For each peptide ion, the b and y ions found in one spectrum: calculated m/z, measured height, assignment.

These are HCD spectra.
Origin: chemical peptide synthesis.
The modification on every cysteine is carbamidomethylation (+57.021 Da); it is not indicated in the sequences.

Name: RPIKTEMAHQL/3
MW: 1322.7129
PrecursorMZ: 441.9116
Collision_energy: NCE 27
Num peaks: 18
132.1019 78 y1
254.1611 91 b2
260.1605 78 y2
298.6976 117 b5²⁺
363.2189 65 b6²⁺
367.2452 169 b3
397.2194 78 y3
415.1973 39 y7²⁺
464.2577 26 b8²⁺
468.2565 65 y4
495.3402 298 b4
532.7871 999 b9²⁺
584.3132 39 y10²⁺
596.8164 130 b10²⁺
599.2970 221 y5
728.3396 78 y6
829.3873 65 y7
927.5081 65 b8

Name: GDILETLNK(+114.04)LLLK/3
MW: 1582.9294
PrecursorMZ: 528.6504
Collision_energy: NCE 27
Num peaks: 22
147.1128 140 y1
173.0557 140 b2
187.1441 30 y3²⁺
260.1969 150 y2
286.1397 220 b3
364.7551 20 y5²⁺
373.2809 110 y3
399.2238 40 b4
421.7766 50 y6²⁺
478.3186 70 y7²⁺
486.3650 110 y4
528.2664 30 b5
528.8424 260 y8²⁺
593.3637 390 y9²⁺
629.3141 20 b6
649.9058 999 y10²⁺
706.4478 340 y11²⁺
728.5029 90 y5
842.5458 220 y6
955.6299 90 y7
1056.6776 170 y8
1185.7201 70 y9

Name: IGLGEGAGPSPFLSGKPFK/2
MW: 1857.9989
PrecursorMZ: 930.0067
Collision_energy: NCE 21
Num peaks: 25
147.1128 174 y1
341.2183 65 b4
391.2340 999 y3
470.2609 326 b5
519.3289 87 y4
576.3504 152 y5
598.3195 434 b7
655.3409 261 b8
663.3824 326 y6
695.3799 174 y14²⁺
759.9012 109 y15²⁺
776.4665 109 y7
788.4119 456 y16²⁺
839.4258 174 b10
844.9540 413 y17²⁺
856.9540 174 b18²⁺
873.4647 348 y18²⁺
1020.5877 261 y9
1083.5470 109 b12
1196.6310 152 b13
1204.6725 673 y11
1261.6940 890 y12
1332.7311 174 y13
1389.7526 413 y14
1468.7794 391 b16

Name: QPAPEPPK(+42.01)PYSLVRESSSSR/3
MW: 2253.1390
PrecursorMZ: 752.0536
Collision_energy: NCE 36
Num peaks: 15
175.1190 50 y1
226.1186 30 b2
297.1557 50 b3
349.1830 30 y3
523.2471 40 y5
652.2897 20 y6
684.3493 310 y12²⁺
769.4021 60 y13²⁺
817.9285 280 y14²⁺
866.4548 999 y15²⁺
930.9761 40 y16²⁺
979.5025 210 y17²⁺
1015.0211 180 y18²⁺
1040.5209 10 b19²⁺
1367.6914 20 y12

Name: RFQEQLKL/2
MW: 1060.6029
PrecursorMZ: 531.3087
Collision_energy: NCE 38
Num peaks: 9
132.1019 69 y1
260.1969 305 y2
281.1426 42 b4²⁺
304.1768 111 b2
432.2354 208 b3
561.2780 666 b4
689.3365 999 b5
802.4206 472 b6
930.5156 69 b7

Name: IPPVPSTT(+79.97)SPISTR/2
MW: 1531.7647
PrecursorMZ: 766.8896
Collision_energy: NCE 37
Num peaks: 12
175.1190 889 y1
211.1441 999 b2
276.1666 120 y2
308.1969 559 b3
363.1987 170 y3
407.2653 200 b4
563.7606 569 y10²⁺
573.3355 629 y5
660.3675 959 y6
710.3476 989 y13²⁺
1126.5140 819 y10
1322.6351 350 y12

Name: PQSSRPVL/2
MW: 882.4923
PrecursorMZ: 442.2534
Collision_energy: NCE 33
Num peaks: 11
132.1019 110 y1
226.1186 210 b2
278.6455 30 b5²⁺
327.1719 20 b6²⁺
328.2231 60 y3
376.7061 60 b7²⁺
556.2838 30 b5
571.3562 110 y5
658.3882 999 y6
752.4050 20 b7
786.4468 779 y7

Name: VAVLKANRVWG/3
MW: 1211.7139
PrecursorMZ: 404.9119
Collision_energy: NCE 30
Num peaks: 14
171.1128 460 b2
262.1186 80 y2
415.7352 609 y7²⁺
426.7743 40 b8²⁺
472.2773 410 y8²⁺
517.2881 30 y4
521.8115 210 y9²⁺
557.3300 519 y10²⁺
569.3482 20 b10²⁺
631.3311 230 y5
702.3682 999 y6
830.4631 669 y7
852.5414 30 b8
943.5472 290 y8

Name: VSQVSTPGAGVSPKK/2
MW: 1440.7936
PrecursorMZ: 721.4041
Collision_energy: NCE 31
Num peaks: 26
147.1128 40 y1
187.1077 60 b2
275.2078 20 y2
315.1663 430 b3
372.2605 130 y3
414.2347 150 b4
420.7505 60 y9²⁺
459.2926 140 y4
471.2744 10 y10²⁺
501.2667 40 b5
558.3610 10 y5
564.3246 30 y12²⁺
602.3144 40 b6
615.3824 80 y6
628.3539 100 y13²⁺
671.8699 160 y14²⁺
686.4196 20 y7
699.3672 20 b7
743.4410 60 y8
827.4258 20 b9
840.4938 999 y9
941.5414 290 y10
1028.5735 929 y11
1127.6418 300 y12
1255.7004 30 y13
1342.7325 10 y14